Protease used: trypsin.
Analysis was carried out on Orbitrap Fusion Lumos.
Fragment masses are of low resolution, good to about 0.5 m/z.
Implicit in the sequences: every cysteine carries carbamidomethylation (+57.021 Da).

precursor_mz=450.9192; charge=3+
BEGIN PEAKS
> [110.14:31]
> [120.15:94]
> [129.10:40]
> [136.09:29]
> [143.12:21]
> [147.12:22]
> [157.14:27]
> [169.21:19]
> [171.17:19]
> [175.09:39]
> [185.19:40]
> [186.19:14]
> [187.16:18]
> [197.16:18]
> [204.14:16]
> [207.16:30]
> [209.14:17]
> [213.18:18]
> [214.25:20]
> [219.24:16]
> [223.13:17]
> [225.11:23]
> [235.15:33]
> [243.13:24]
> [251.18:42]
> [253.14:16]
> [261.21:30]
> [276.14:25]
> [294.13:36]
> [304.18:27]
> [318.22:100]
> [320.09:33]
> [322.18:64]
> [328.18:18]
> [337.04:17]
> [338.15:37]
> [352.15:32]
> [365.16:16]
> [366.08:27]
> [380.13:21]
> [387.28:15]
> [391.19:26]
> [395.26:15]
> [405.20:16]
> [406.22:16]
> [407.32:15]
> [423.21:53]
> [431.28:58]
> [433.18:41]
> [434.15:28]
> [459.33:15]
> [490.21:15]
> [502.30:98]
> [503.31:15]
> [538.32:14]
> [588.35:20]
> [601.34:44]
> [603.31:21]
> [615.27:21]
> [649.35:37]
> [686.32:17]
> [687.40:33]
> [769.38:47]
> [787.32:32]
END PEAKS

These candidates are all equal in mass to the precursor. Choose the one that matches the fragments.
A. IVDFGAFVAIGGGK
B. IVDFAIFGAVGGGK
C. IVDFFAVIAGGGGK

IVDFGAFVAIGGGK, option A. Counting the matched b and y ions gives 11 for A, 7 for B and 8 for C.

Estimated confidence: 99%
Peak annotations: 147.12 y1; 204.14 y2; 261.21 y3; 318.22 y4; 431.28 y5; 502.30 y6; 601.34 y7; 213.18 b2; 328.18 b3; 603.31 b6; 129.10 y1-H2O; 187.16 y2-NH3; 243.13 y3-H2O; 185.19 a2; 120.15 immonium F; 503.31 y6 M+1